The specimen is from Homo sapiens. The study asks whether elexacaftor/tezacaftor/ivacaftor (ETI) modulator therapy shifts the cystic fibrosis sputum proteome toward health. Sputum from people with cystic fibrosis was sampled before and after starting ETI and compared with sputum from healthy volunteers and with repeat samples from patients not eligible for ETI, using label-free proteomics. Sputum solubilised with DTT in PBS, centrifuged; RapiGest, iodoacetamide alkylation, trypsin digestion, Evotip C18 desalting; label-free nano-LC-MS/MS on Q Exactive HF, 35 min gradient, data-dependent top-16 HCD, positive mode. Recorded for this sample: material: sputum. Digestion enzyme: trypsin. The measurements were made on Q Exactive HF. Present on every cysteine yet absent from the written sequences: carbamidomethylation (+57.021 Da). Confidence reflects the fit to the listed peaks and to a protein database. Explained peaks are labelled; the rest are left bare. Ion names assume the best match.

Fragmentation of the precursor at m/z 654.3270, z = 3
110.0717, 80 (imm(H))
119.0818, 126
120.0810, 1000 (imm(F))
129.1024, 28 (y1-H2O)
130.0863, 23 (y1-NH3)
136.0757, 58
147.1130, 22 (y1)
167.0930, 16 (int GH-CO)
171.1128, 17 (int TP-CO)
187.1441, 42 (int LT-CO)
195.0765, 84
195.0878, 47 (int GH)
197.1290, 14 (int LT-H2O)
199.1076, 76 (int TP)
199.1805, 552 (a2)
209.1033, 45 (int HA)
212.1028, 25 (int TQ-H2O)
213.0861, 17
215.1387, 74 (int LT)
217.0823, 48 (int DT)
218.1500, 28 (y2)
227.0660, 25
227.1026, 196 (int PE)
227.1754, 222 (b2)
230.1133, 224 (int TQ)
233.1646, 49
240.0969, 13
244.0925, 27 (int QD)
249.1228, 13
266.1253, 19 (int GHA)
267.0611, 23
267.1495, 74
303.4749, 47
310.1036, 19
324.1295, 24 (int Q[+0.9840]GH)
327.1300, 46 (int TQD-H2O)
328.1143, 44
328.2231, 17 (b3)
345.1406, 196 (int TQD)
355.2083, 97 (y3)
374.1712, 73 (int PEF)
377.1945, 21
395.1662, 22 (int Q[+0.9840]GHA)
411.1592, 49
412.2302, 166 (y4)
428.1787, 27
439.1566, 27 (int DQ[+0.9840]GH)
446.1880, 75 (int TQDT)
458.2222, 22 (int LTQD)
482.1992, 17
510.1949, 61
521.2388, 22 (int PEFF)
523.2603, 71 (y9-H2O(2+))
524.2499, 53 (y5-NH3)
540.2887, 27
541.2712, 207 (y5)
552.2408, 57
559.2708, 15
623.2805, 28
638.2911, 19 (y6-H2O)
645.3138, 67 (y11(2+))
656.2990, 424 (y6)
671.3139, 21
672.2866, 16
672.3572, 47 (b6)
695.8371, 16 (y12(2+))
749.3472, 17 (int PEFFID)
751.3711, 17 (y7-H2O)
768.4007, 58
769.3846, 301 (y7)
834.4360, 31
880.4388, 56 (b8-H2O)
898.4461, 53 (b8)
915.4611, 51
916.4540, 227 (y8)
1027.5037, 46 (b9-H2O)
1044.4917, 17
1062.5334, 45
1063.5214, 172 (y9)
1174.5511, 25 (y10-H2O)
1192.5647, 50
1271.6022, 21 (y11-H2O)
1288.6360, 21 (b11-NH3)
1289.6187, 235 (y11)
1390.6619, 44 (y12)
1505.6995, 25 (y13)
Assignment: ILTQDTPEFFIDQ[+0.9840]GHAK
Estimated confidence: 0.98
Modifications: deamidation on Q13
Formula: C89H133N21O29
Monoisotopic mass: 1959.9578 Da
Precursor mass error: +0.7 ppm
Cleavages seen: 14 of 16
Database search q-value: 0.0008
Species: Homo sapiens
Order taken from the database: P7-E8